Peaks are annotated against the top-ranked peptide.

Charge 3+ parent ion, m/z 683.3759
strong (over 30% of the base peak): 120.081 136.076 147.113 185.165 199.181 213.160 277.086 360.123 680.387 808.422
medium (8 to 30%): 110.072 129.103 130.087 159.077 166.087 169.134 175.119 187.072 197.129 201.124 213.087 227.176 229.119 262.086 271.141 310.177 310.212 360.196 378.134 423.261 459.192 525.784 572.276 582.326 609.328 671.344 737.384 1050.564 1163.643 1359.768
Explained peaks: [(147.113, "y1 +K"), (310.177, "y2 +Y"), (423.261, "y3 +I"), (609.328, "y5 +AD"), (737.384, "y6 +Q"), (808.422, "y7 +A"), (1050.564, "y8 +K[GG]"), (525.784, "y8 2+"), (1163.643, "y9 +L"), (582.326, "y9 2+"), (1359.768, "y11 +PV"), (680.387, "y11 2+"), (213.160, "b2 +IV"), (360.196, "b3 +M[Oxidation]"), (129.103, "y1-H2O"), (130.087, "y1-NH3"), (572.276, "b5-H2O"), (671.344, "b6-H2O"), (185.165, "a2"), (159.077, "internal AD-CO"), (169.134, "internal VP-CO"), (187.072, "internal AD"), (197.129, "internal VP"), (201.124, "internal TV"), (229.119, "internal DI"), (271.141, "internal AQA"), (277.086, "internal M[Oxidation]E"), (310.212, "internal PVL"), (360.123, "internal M[Oxidation]ET-H2O"), (378.134, "internal M[Oxidation]ET"), (136.076, "immonium Y")]
Suggested sequence: IVM[Oxidation]ETVPVLK[GG]AQADIYK [99%]
Mass error: +1.7 ppm
Matched intensity: 81%
Cleavages seen: 11 of 16
Source protein: NF-kappa-B essential modulator (IKBKG, Q9Y6K9)
Taxon: Homo sapiens
Neutral mass: 2047.106 Da
Order not fixed by the main ion series: I1-V2, E4-V6, P7-V8, A13-D14

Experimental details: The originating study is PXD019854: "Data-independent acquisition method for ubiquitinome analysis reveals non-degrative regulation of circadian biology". The specimen is from Homo sapiens. Lysis in SDC buffer, reduction/alkylation, trypsin/LysC digestion; basic reversed-phase fractionation into 96 fractions concatenated into pools; K-ε-GG antibody diGly enrichment; nanoLC (50 cm C18) on Q Exactive HF-X, DDA Top12 HCD for library. Sample details: strain: U2OS; material: cells; treatment: MG132 (proteasome inhibitor); dose: 10 µM; time: 4 h; medium: DMEM with 10% fetal bovine serum; extract: diGly (K-ε-GG) antibody enrichment; fraction: pool P1. Digestion enzyme: trypsin. Fragmentation | HCD.